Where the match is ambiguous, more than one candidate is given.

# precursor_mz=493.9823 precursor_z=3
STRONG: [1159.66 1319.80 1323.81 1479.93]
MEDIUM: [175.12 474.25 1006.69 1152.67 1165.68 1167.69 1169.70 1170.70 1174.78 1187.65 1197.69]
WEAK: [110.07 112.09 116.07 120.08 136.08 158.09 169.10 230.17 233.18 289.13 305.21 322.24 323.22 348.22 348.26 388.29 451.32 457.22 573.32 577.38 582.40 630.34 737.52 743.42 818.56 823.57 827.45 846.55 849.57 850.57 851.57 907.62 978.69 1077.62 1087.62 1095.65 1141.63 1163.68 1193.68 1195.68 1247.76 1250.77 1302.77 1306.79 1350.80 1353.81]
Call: (tmtpro)-K(tmtpro)LGVPAMR
Probability: 0.99
Modifications: a TMTpro tag on the N-terminus and a TMTpro tag on K1; Explained intensity: 24%; Cleavages seen: 6 of 7; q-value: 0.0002; Source protein: Microtubule-associated protein (Map4, A0A8I5ZRQ1); Location: 349-356; Taxon: Rattus norvegicus; Observed mass: 1478.925 Da
Peak labels:
175.12	y1
474.25	y4
573.32	y5
630.34	y6
743.42	y7
737.52	b1
907.62	b3
1006.69	b4
1174.78	b6
158.09	y1-NH3
289.13	y2-NH3
457.22	y4-NH3
978.69	a4
1479.93	precursor
112.09	Imm-R-NH3
305.21	tag ion

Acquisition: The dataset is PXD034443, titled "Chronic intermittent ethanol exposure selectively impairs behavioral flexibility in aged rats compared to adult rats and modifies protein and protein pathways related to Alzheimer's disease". The biological material was derived from Rattus norvegicus. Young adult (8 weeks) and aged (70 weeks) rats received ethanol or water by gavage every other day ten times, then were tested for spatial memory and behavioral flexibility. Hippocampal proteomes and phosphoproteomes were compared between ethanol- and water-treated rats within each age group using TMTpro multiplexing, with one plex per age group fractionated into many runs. enzyme=trypsin. Instrument | Q Exactive HF.